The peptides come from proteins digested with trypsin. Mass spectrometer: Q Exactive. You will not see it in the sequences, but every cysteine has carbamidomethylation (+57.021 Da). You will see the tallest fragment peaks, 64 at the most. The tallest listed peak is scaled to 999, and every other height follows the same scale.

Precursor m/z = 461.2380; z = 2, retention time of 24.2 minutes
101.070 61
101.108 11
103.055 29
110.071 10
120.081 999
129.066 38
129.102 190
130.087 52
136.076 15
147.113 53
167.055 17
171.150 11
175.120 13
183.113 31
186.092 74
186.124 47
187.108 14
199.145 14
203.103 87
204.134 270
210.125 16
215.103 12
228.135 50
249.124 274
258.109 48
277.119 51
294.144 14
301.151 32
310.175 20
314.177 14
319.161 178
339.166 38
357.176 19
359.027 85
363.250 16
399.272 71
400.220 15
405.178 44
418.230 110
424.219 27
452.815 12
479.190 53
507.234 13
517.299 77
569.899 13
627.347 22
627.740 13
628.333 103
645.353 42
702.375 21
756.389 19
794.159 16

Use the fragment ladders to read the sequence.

The uncharged mass of the precursor at m/z 461.2380 (2+) is 920.461 Da.

y ions, from the C-terminus, starting at water plus a proton (19.018):
y1 147.113: +128.095 = K
y2 204.134: +57.021 = G
y3 319.161: +115.027 = D
y4 418.230: +99.069 = V
y5 517.299: +99.069 = V
y6 645.353: +128.054 = Q
Subtracting the last y ion from MH+: 276.12 = a gap (could be E + F, in either order)

The b-ion series, read from the N-terminus, with a start of 1.007 (one proton):
b2 277.119: +276.112 = a gap (could be E + F, in either order)
b3 405.178: +128.059 = Q

The steps fix <gap 276.112>QVVDGK, where a mass stands for residues that they leave open.

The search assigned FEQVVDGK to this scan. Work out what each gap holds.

The gap of 276.112 is FE, calculated 276.111.
Total: 920.460 Da calculated, 920.461 Da from the precursor.

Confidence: 99%
Identified fragments: Q immonium 101.070 | K immonium 101.108 | F immonium 120.081 | y1-H2O 129.102 | y1-NH3 130.087 | y1 147.113 | int(VV-CO) 171.150 | y2-H2O 186.124 | y2-NH3 187.108 | int(VV) 199.145 | y2 204.134 | int(VD) 215.103 | int(QV) 228.135 | a2 249.124 | int(EQ) 258.109 | b2 277.119 | y3-H2O 301.151 | y6-H2O^2 314.177 | y3 319.161 | int(EQV-H2O) 339.166 | int(EQV) 357.176 | y4-H2O 400.220 | b3 405.178 | y4 418.230 | y5 517.299 | y6-H2O 627.347 | y6-NH3 628.333 | y6 645.353 | y7-H2O 756.389